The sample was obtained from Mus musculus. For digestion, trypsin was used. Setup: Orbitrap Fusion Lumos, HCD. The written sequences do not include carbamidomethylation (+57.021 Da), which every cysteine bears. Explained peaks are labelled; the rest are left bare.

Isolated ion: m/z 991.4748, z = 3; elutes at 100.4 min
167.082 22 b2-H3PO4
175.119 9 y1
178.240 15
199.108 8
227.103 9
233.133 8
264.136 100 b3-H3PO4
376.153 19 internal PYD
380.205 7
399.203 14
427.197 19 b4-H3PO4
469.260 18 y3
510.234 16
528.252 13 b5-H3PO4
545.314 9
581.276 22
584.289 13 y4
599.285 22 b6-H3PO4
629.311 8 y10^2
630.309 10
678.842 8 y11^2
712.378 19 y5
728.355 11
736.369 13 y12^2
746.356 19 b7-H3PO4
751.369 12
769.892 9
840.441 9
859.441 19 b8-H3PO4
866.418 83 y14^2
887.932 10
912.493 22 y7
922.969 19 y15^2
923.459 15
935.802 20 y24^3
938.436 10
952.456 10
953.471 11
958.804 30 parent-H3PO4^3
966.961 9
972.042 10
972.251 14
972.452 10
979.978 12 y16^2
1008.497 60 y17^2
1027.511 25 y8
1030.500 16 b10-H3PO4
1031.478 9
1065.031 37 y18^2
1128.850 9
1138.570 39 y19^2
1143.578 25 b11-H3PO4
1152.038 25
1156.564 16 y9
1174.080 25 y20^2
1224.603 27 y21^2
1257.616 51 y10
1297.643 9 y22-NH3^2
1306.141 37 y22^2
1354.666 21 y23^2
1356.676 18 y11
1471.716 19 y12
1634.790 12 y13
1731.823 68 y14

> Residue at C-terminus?
R, arginine.

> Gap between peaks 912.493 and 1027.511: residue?
The match is aspartate (D): gap 115.018, residue mass 115.027.

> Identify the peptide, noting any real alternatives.
S[Phospho]PPYTAFLGNLPYDVTEDSIKDFFR (99%)